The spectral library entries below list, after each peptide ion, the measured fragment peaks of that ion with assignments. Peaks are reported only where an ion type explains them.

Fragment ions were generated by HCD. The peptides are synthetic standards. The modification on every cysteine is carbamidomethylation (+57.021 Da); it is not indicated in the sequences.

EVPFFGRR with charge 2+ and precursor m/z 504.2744
112.087  1 <R-NH3 immonium>
175.119  8 <y1>
201.123  25 <a2>
211.108  2 <b2-H2O>
217.133  5 <int(PF-CO)>
229.118  3 <b2>
245.128  4 <int(PF)>
341.692  2 <y5 2+>
371.214  1 <y3-NH3>
381.706  16 <y6-NH3 2+>
388.241  2 <y3>
390.219  100 <y6 2+>
439.753  15 <y7 2+>
495.269  20 <parent-H2O 2+>
518.283  6 <y4-NH3>
535.310  5 <y4>
605.319  6 <int(PFFGR)>
665.352  4 <y5-NH3>
682.377  4 <y5>
762.405  8 <y6-NH3>
779.431  15 <y6>
833.429  2 <b7>
Assignment confidence: 0.99

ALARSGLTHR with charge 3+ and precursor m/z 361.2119
110.071  75 <H immonium>
112.087  10 <R-NH3 immonium>
157.109  3 <y1-H2O>
157.133  11 <a2>
158.092  45 <y1-NH3>
175.119  100 <y1>
255.146  4 <y4-NH3 2+>
312.177  5 <y2>
413.226  6 <y3>
449.253  8 <y8 2+>
505.797  4 <y9 2+>
583.329  3 <y5>
670.358  6 <y6>
Assignment confidence: 0.99

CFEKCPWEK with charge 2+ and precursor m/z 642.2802
102.055  4 <E immonium>
120.081  15 <F immonium>
129.102  40 <y1-H2O>
130.086  25 <y1-NH3>
133.043  21 <a1>
147.113  40 <y1>
159.091  12 <W immonium>
256.144  8 <int(PW-CO)>
258.145  31 <y2-H2O>
276.155  20 <y2>
277.118  5 <int(FE)>
280.111  100 <a2>
280.147  4 <y4 2+>
284.137  8 <int(PW)>
308.106  33 <b2>
411.669  7 <b6 2+>
413.181  7 <int(PWE)>
437.150  24 <b3>
444.169  9 <int(CPW)>
462.233  9 <y3>
541.283  7 <y4-H2O>
547.236  4 <b4-H2O>
559.286  55 <y4>
562.267  12 <y8 2+>
565.247  10 <b4>
573.213  7 <int(CPWE)>
633.273  22 <parent-H2O 2+>
633.765  20 <parent-NH3 2+>
701.309  12 <y5-H2O>
702.298  11 <y5-NH3>
707.260  4 <b5-H2O>
708.253  10 <b5-NH3>
719.317  42 <y5>
725.272  25 <b5>
822.322  5 <b6>
847.416  30 <y6>
958.460  11 <y7-H2O>
976.455  49 <y7>
991.383  5 <b7-NH3>
1008.401  11 <b7>
1123.515  10 <y8>
1137.458  7 <b8>
Assignment confidence: 0.99